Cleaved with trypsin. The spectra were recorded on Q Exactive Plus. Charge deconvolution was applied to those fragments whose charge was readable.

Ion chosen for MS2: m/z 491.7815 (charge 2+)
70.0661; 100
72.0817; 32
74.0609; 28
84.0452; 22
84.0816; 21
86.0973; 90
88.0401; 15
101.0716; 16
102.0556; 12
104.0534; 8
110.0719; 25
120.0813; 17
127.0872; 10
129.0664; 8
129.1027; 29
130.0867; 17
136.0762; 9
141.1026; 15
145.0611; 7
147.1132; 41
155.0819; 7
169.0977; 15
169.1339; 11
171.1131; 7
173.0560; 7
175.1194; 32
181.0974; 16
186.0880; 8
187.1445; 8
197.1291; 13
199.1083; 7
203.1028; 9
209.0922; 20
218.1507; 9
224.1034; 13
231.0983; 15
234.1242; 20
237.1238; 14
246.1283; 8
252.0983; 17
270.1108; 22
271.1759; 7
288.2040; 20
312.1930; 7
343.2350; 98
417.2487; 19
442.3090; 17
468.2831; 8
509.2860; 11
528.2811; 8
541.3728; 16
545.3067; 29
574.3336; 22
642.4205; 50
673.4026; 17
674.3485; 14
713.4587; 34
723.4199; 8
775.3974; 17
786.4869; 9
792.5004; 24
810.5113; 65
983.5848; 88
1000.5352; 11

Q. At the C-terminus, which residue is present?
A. Lysine [K].

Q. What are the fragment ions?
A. {"147.1132": "y1", "343.2350": "y3", "442.3090": "y4", "541.3728": "y5", "642.4205": "y6", "713.4587": "y7", "810.5113": "y8", "173.0560": "b2", "270.1108": "b3", "129.1027": "y1-H2O", "130.0867": "y1-NH3", "792.5004": "y8-H2O", "252.0983": "b3-H2O", "88.0401": "a1", "145.0611": "a2", "127.0872": "internal GP-CO", "141.1026": "internal PA-CO", "155.0819": "internal GP", "169.0977": "internal PA", "169.1339": "internal VP-CO", "197.1291": "internal VP", "468.2831": "internal PATVV", "70.0661": "P immonium", "72.0817": "V immonium", "74.0609": "T immonium", "84.0816": "K-NH3 immonium"}

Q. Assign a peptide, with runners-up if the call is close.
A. DGPATVVPVK
Confidence in the match: 99%

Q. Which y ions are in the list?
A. y1, y3, y4, y5, y6, y7 and y8.

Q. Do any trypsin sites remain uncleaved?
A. None present.

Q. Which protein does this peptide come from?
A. Gamma-glutamyl phosphate reductase (proA, A0A7H8UBT8), residues 296 to 305.

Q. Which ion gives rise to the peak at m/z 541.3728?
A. The annotation at m/z 541.3728 is y5, which stands for the last 5 residues (VVPVK), charge 1+.